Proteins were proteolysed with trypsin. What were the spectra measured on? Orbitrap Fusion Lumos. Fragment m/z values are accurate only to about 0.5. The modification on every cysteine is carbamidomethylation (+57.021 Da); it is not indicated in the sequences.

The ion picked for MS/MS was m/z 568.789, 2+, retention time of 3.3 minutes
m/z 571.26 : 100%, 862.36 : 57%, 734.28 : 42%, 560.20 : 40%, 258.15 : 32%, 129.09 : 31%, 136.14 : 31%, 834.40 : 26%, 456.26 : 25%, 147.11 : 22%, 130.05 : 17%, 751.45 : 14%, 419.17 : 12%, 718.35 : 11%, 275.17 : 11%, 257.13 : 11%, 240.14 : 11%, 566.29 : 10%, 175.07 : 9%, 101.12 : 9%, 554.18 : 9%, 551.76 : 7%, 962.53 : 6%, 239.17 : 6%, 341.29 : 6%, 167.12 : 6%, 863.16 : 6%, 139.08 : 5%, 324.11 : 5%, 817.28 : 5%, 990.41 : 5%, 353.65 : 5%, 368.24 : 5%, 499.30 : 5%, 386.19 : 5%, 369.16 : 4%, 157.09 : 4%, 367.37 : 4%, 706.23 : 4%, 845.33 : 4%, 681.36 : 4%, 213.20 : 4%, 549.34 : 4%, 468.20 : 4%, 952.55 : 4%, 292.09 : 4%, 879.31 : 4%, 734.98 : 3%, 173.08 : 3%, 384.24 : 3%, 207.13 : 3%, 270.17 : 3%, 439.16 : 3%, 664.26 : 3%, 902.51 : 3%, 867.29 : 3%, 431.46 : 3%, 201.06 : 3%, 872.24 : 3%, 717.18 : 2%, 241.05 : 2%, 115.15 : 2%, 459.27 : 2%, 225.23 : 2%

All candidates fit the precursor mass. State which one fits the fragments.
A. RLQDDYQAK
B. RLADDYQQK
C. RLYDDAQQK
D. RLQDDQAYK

Choice B (RLADDYQQK).

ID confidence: 99%
Peak assignments:
129.09 → a1
136.14 → imm. Y
147.11 → y1
257.13 → y2-H2O
258.15 → y2-NH3
270.17 → b2
275.17 → y2
324.11 → b3-NH3
386.19 → y3-NH3
439.16 → b4-NH3
456.26 → b4
549.34 → y4-NH3
554.18 → b5-NH3
560.20 → precursor-H2O++
566.29 → y4
571.26 → b5
664.26 → y5-NH3
681.36 → y5
734.28 → b6
834.40 → a7
845.33 → b7-NH3
862.36 → b7
863.16 → b7 13C
867.29 → y7
990.41 → b8